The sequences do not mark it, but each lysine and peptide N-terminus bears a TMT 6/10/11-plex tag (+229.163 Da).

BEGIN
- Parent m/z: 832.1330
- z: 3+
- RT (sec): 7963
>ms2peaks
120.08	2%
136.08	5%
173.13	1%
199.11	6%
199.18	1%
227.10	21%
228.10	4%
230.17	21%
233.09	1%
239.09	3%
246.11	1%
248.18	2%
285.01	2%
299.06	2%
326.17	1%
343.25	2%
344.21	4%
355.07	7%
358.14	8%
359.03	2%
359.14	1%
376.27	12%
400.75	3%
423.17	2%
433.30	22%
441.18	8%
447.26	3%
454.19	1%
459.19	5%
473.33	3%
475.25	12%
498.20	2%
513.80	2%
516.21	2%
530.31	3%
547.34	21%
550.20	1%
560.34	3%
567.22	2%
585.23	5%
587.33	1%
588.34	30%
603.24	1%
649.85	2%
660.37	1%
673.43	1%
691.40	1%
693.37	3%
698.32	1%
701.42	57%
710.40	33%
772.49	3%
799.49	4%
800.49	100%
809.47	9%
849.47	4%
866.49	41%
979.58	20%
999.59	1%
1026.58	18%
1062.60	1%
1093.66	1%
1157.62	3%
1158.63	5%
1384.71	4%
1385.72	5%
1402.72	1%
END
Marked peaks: b(5) 800.49; b(4) 701.42; y(6) 866.49; y(4) 710.40; b(3) 588.34; y(2) 433.30; whole tag 230.17; int PE 227.10; y(3) 547.34; y(7) 979.58; b(7) 1026.58; b(2) 475.25; y(1) 376.27; y(5) 809.47; int PEM 358.14; int PE-CO 199.11; immonium Y 136.08; b(11)-H2O M+1 1385.72; int PEMT 459.19; y(6)-NH3 849.47; int TGS-H2O 228.10; b(11)-H2O 1384.71; b(1) 344.21; a(5) 772.49; a(3) 560.34; b(8) 1157.62; y(4)-NH3 693.37; a(2) 447.26; y(3)-NH3 530.31; int PEMTG 516.21; int MT 233.09; int VPE 326.17; b(11) 1402.72; a(4) 673.43; int TGS 246.11; int PEMTGS 603.24
Candidates:
- NMIIVPEMTGSIIGVYNGK (prob. 99%)
Modified residues: only the fixed ones | Chemical formula: C106[13C]8H190N24[15N]2O31S2 | Precursor mass error: +1.2 ppm | Explained intensity: 87% | Bond coverage: 15 of 18 | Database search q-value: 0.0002 | Source protein: 40S ribosomal protein S15 (RpS15, Q7JZW2) | Protein's organism: Drosophila melanogaster | Residues whose order the peaks leave open: P6-E7, T9-S11

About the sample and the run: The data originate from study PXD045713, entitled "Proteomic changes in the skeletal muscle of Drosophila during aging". The analysed material came from Drosophila melanogaster. Sample conditions: run type: fraction series; strain: w1118; material: thorax (skeletal muscle), male; mixed conditions: age 1 week and 8 weeks; fraction: 9. Protease used: trypsin. The instrument in this experiment was Orbitrap Fusion; ions were fragmented by HCD.